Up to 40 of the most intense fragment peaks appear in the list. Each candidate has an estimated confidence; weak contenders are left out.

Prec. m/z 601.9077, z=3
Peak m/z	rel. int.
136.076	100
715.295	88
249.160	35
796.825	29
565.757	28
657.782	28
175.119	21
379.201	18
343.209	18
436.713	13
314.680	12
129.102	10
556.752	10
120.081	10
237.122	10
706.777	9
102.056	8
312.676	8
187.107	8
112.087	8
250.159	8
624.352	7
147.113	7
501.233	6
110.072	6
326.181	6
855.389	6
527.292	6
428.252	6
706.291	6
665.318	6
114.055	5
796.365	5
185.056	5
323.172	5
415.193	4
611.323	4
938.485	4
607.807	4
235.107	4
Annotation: 175.119 [y1 +R], 343.209 [y3 +PA], 250.159 [y4²⁺ +R], 314.680 [y5²⁺ +E], 379.201 [y6²⁺ +E], 436.713 [y7²⁺ +D], 501.233 [y8²⁺ +E], 565.757 [y9²⁺ +E], 326.181 [y3-NH3], 611.323 [y5-NH3], 855.389 [y7-NH3], 556.752 [y9-H2O²⁺], 657.782 [y11-H3PO4²⁺], 715.295 [y12-H3PO4²⁺], 796.825 [y13-H3PO4²⁺], 249.160 [a2], 415.193 [internal EER], 102.056 [Imm-E], 112.087 [Imm-R-NH3], 136.076 [Imm-Y]
Candidate peptides:
  LYDS(ph)DEEDEERPAR - 0.99
Modified residues: phosphorylation on S4 | Molecular formula: C70H107N20O34P | Calculated mass: 1802.6996 Da | Precursor mass error: +0.9 ppm | Share of listed intensity explained: 78% | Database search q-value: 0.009 | Source protein: DNA replication licensing factor MCM2 (MCM2, P49736) | Residues: 136-149 | Taxon: Homo sapiens | Observed mass: 1802.701 Da | Peptide ends: one end was not made by the enzyme | Order taken from the database: L1-D5, P12-A13

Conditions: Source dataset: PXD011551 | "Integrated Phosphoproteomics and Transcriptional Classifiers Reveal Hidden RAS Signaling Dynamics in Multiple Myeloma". Origin (species): Homo sapiens. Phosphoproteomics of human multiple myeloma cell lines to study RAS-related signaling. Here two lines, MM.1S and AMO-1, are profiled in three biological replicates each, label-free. Experimental condition: health: multiple myeloma; strain: AMO-1; extract: phosphopeptide enrichment (Fe3+-IMAC). The proteins were cleaved with trypsin. Tandem mass spectra were obtained on Q Exactive Plus by means of HCD fragmentation.